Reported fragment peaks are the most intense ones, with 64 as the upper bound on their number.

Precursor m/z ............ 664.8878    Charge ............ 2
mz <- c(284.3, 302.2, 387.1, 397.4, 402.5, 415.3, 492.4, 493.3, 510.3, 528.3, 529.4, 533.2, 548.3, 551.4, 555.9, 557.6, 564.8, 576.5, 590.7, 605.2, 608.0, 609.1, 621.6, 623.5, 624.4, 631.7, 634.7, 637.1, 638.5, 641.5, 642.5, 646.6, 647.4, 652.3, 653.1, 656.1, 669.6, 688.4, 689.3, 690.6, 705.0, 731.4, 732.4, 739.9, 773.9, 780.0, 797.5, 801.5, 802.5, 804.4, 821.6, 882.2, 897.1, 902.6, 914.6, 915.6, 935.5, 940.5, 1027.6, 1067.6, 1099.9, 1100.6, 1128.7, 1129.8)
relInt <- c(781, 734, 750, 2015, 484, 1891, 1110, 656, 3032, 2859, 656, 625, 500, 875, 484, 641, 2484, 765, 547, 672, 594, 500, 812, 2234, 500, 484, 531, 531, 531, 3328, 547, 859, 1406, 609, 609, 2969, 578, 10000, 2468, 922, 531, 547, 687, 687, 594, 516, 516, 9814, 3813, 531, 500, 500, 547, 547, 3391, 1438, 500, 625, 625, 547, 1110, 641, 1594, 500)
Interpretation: SITLILPTDIDK 99%
Calculated mass: 1327.7599 Da | Error: +0.9 ppm | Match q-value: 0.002 | Measured neutral mass: 1327.761 Da | Residues whose order the peaks leave open: P7-I10, D11-K12
Peaks accounted for: b3-H2O = 284.3 | b3 = 302.2 | b4-H2O = 397.4 | b4 = 415.3 | b5-H2O = 510.3 | b5 = 528.3 | b5 iso1 = 529.4 | y10²⁺ = 564.8 | y11²⁺ = 621.6 | b6-H2O = 623.5 | b6-H2O iso1 = 624.4 | b6 = 641.5 | b6 iso1 = 642.5 | prec-H2O²⁺ = 656.1 | y6 = 688.4 | y6 iso1 = 689.3 | y7 = 801.5 | y7 iso1 = 802.5 | b8-H2O = 821.6 | y8 = 914.6 | y8 iso1 = 915.6 | y9 = 1027.6 | b10 = 1067.6 | y10 = 1128.7 | y10 iso1 = 1129.8

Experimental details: The study covers Bathymodiolus thermophilus and Bathymodiolus azoricus. Conditions of this sample: material: gill tissue. Proteolytic enzyme: trypsin. Fragment m/z values are accurate only to about 0.5.